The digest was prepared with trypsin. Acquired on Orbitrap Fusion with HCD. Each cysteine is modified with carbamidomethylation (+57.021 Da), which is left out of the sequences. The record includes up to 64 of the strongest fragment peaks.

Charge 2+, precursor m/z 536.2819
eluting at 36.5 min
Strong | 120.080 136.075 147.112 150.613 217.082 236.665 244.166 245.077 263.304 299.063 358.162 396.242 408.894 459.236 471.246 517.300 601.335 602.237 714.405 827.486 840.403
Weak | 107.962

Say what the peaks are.
mz,ion
147.112,y1
244.166,y2
714.405,y6
827.486,y7
245.077,b2
358.162,b3
602.237,b5
217.082,a2
471.246,internal LDEL

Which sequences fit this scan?
DELDELIPK
Confidence: 99%
Could also be: none in contention